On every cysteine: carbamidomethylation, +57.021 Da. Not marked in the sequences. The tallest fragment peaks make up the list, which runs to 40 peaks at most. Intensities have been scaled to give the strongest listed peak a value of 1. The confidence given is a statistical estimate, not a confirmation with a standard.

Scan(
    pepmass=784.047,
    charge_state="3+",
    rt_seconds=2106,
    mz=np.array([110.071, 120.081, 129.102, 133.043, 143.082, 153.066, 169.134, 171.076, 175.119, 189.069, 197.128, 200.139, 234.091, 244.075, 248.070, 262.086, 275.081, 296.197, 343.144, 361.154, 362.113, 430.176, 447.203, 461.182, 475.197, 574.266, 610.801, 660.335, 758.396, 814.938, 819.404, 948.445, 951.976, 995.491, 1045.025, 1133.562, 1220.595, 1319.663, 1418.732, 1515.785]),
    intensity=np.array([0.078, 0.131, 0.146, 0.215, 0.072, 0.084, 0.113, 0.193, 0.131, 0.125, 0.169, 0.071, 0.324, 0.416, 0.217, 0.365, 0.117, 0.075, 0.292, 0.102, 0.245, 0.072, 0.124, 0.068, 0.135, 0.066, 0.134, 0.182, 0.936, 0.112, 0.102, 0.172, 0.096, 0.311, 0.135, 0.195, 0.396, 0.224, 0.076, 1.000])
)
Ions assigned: 175.119 (y1); 819.404 (y6); 948.445 (y7); 1133.562 (y9); 1220.595 (y10); 610.801 (y10²⁺); 1319.663 (y11); 660.335 (y11²⁺); 1418.732 (y12); 1515.785 (y13); 758.396 (y13²⁺); 814.938 (y14²⁺); 951.976 (y16²⁺); 995.491 (y17²⁺); 1045.025 (y18²⁺); 262.086 (b2); 361.154 (b3); 244.075 (b2-H2O); 343.144 (b3-H2O); 430.176 (b4-H2O); 133.043 (a1); 234.091 (a2); 169.134 (int(PV-CO)); 197.128 (int(PV)); 248.070 (int(SC)); 275.081 (int(CN)); 296.197 (int(PVV)); 362.113 (int(SCN)); 461.182 (int(VSCN)); 475.197 (int(SCNI))
Rank 1: CTVSCNIPVVSGKECEEIIR 99%
Mods: only the fixed ones
Chemical formula: C96H164N28O34S3
Bonds covered: 12 of 19
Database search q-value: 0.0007
Specificity: one end was not made by the enzyme

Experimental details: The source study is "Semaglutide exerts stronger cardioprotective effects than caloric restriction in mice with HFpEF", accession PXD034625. This sample is of Mus musculus origin. Recorded for this sample: material: blood plasma. The enzyme used for digestion was trypsin. The experiment used HCD for fragmentation.